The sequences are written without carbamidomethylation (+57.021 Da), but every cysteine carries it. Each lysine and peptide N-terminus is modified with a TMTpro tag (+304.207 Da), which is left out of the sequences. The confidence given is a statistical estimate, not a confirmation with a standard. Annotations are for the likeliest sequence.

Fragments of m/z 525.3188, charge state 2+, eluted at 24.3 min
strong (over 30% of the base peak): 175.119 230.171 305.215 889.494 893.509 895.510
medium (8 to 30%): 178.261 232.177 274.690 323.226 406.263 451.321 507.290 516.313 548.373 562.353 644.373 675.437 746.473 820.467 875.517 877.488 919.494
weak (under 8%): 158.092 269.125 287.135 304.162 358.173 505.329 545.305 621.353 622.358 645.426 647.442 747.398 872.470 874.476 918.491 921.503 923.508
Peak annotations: 175.119 -> y1 +R | 304.162 -> y2 +E | 545.305 -> y5 +GLA | 644.373 -> y6 +V | 406.263 -> b1 +T | 505.329 -> b2 +V | 562.353 -> b3 +G | 675.437 -> b4 +L | 746.473 -> b5 +A | 875.517 -> b6 +E | 158.092 -> y1-NH3 | 287.135 -> y2-NH3 | 358.173 -> y3-NH3 | 647.442 -> a4 | 516.313 -> precursor-H2O(2+) | 305.215 -> intact tag
Possible peptides:
#1 TVGLAER [very strong]
Formula: C39[13C]7H81N11[15N]2O14
Theoretical neutral mass: 1048.6201 Da
Precursor mass error: +2.8 ppm
Intensity explained: 36%
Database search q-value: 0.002
Protein match: Acyl-CoA dehydrogenase family member 11 (Acad11, Q80XL6)
Precursor neutral mass: 1048.623 Da
Order not shown by the fragments: none

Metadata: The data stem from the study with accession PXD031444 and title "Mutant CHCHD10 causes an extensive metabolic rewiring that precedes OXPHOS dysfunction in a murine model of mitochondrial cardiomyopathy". The sample was taken from Mus musculus. Conditions of this sample: material: heart. Proteins were cut into peptides with trypsin. Tandem mass spectra were obtained on Orbitrap Fusion Lumos by means of HCD fragmentation.